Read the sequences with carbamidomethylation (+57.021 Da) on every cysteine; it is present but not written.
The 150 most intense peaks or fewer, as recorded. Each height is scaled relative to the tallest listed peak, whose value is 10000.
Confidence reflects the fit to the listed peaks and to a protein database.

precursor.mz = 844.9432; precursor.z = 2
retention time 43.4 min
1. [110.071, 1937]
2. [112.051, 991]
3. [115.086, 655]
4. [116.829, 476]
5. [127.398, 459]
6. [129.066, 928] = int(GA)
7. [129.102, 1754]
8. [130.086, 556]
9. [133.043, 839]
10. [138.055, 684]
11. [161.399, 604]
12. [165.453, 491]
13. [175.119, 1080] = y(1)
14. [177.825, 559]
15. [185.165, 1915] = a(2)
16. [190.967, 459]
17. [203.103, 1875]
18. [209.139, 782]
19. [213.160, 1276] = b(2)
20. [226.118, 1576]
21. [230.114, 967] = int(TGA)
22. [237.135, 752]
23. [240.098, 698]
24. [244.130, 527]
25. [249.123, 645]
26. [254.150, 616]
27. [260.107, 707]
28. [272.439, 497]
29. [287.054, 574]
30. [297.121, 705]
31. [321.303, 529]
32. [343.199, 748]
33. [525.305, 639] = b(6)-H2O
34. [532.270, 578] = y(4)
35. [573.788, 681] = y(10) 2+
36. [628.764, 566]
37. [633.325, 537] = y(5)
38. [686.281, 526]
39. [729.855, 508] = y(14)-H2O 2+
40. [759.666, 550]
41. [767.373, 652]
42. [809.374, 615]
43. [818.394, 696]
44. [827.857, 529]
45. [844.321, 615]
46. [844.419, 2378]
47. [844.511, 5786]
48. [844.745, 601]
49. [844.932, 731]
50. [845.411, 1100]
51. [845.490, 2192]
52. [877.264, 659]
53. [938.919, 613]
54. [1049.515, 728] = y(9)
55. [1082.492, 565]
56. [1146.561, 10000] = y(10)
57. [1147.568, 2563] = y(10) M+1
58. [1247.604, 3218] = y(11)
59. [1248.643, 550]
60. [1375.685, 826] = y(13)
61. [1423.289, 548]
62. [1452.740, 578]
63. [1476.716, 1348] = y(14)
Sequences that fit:
#1 LVTGATPSSELTVEER - 0.99
Modified residues: none | Elemental formula: C71H121N19O28 | Mass error: +5.3 ppm | Intensity explained: 39% | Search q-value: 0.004 | Observed mass: 1687.872 Da | Order taken from the database: L1-V2, G4-A5, S8-L11, V13-E15

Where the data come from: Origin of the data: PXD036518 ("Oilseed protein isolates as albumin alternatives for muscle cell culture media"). Recorded for this sample: organism: Brassica napus; material: rapeseed protein isolate; extract: alkaline extraction, acid precipitation, soluble at pH 7.2, ultrafiltration 3 kDa. Digestion enzyme: trypsin. MS2 spectra: HCD, acquired on Orbitrap Exploris 480.